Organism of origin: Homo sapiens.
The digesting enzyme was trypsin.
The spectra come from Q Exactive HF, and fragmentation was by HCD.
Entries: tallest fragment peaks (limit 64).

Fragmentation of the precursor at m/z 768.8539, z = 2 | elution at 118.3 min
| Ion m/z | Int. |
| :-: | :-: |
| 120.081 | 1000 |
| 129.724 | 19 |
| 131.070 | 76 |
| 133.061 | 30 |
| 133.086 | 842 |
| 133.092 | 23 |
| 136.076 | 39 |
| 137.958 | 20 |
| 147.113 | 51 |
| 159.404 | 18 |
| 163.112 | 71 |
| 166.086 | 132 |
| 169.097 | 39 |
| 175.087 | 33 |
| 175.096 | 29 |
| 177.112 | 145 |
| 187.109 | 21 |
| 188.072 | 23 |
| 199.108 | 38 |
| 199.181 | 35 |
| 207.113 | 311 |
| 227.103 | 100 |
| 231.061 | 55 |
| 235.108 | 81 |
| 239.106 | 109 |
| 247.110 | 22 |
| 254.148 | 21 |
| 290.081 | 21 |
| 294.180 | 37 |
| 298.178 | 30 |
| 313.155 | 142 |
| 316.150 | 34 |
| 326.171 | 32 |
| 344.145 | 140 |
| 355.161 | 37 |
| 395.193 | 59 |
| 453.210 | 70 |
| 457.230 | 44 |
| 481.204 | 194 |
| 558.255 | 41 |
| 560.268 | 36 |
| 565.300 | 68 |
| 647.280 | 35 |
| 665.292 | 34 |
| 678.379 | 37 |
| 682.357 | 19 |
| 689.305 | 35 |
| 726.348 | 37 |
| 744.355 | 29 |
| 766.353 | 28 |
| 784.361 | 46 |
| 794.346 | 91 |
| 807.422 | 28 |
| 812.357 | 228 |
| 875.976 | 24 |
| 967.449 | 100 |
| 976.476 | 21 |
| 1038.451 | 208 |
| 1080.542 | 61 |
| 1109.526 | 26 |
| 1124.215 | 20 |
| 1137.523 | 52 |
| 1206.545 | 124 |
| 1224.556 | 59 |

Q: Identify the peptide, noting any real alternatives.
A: DDLHPSFPEVSFF
Probability correct: 0.99

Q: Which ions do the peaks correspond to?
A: 166.09 (y1) | 313.16 (y2) | 231.06 (b2) | 344.15 (b3) | 481.20 (b4) | 665.29 (b6) | 812.36 (b7) | 1038.45 (b9) | 1137.52 (b10) | 1224.56 (b11) | 647.28 (b6-H2O) | 794.35 (b7-H2O) | 1206.55 (b11-H2O) | 316.15 (a3) | 453.21 (a4) | 784.36 (a7) | 1109.53 (a10) | 169.10 (internal-VS-H2O) | 187.11 (internal-VS) | 199.11 (internal-PE-CO) | 207.11 (internal-SF-CO) | 227.10 (internal-PE) | 235.11 (internal-SF) | 326.17 (internal-PEV) | 558.26 (internal-PSFPE) | 560.27 (internal-PEVSF) | 120.08 (immonium F)

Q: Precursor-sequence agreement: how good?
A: Error in ppm: 0.0 (calculated m/z 768.8539).

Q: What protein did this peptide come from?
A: Insulin receptor (INSR, P06213), residues 1292 to 1304.